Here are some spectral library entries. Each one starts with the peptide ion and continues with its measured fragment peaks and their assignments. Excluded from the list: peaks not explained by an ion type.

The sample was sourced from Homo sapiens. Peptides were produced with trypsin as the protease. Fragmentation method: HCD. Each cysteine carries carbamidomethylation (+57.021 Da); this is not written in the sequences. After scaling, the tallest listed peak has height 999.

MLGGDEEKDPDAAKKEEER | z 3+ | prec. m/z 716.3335
175.119 ... 139 y1
213.087 ... 38 internal-DP
217.137 ... 999 a2
230.078 ... 50 internal-GGD
245.132 ... 164 b2
259.093 ... 34 internal-EE
284.125 ... 31 internal-PDA
302.153 ... 47 b3
304.162 ... 159 y2
343.162 ... 29 internal-LGGD
355.162 ... 52 internal-PDAA
359.120 ... 31 internal-GGDE
409.721 ... 105 y6(2+)
433.203 ... 71 y3
445.242 ... 36 y7(2+)
480.759 ... 228 y8(2+)
502.213 ... 38 internal-DEEK
562.247 ... 165 y4
586.798 ... 435 y10(2+)
615.953 ... 44 y16(3+)
634.960 ... 146 y17(3+)
644.310 ... 50 y11(2+)
672.656 ... 144 y18(3+)
690.341 ... 351 y5
708.360 ... 132 y12(2+)
772.881 ... 118 y13(2+)
818.436 ... 125 y6
828.399 ... 31 y14-H2O(2+)
837.400 ... 56 y14(2+)
889.474 ... 102 y7
894.914 ... 68 y15(2+)
923.424 ... 71 y16(2+)
942.925 ... 46 y17-H2O(2+)
951.937 ... 350 y17(2+)
960.510 ... 159 y8
975.405 ... 109 b9
1008.477 ... 101 y18(2+)
1075.541 ... 56 y9
1172.590 ... 505 y10
1287.616 ... 157 y11
Probability: 99%

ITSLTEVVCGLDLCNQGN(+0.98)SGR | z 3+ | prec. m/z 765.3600
187.144 ... 68 a2
201.123 ... 178 internal-SL
215.139 ... 235 b2
218.059 ... 64 internal-CG
231.098 ... 59 internal-TE
232.140 ... 242 y2
284.160 ... 258 b3-H2O
319.172 ... 832 y3
330.164 ... 144 internal-TEV
331.142 ... 142 internal-CGL
431.212 ... 66 internal-SLTE
434.198 ... 224 y4
446.169 ... 356 internal-CGLD
491.218 ... 841 y5
498.292 ... 55 b5-H2O
602.255 ... 119 y6-NH3
619.278 ... 259 y6
627.334 ... 138 b6-H2O
645.340 ... 148 b6
716.294 ... 146 y7-NH3
726.300 ... 133 y13(2+)
733.320 ... 768 y7
744.413 ... 263 b7
825.463 ... 172 b8-H2O
843.488 ... 216 b8
876.317 ... 189 y8-NH3
893.352 ... 999 y8
1006.439 ... 463 y9
1060.525 ... 160 b10
1104.431 ... 70 y10-NH3
1121.460 ... 721 y10
1288.642 ... 167 b12
1291.573 ... 420 y12
1434.585 ... 68 y13-NH3
1451.594 ... 208 y13
Probability: 99%

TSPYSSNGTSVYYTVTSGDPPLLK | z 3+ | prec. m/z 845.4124
136.075 ... 259 imm. Y
147.112 ... 43 y1
161.092 ... 37 a2
173.128 ... 38 internal-TV-CO
189.086 ... 50 b2
199.180 ... 38 internal-LL-CO
201.123 ... 39 internal-TV
227.175 ... 24 internal-LL
233.127 ... 31 internal-PY-CO
247.107 ... 57 internal-YT-H2O
260.196 ... 45 y2
261.122 ... 33 internal-PY
265.118 ... 21 internal-YT
308.196 ... 33 internal-PPL
348.155 ... 30 internal-SPY
361.134 ... 28 internal-TSGD
421.278 ... 39 internal-PPLL
449.200 ... 30 b4
470.332 ... 36 y4
567.385 ... 999 y5
682.414 ... 34 y6
737.306 ... 25 b7
739.432 ... 148 y7
826.465 ... 177 y8
877.371 ... 21 b9-H2O
927.512 ... 374 y9
964.397 ... 26 b10-H2O
1026.582 ... 77 y10
1063.469 ... 74 b11-H2O
1081.477 ... 56 b11
1127.631 ... 60 y11
1226.532 ... 33 b12-H2O
1244.540 ... 58 b12
1290.697 ... 26 y12
1490.641 ... 43 b14-H2O
Probability: 99%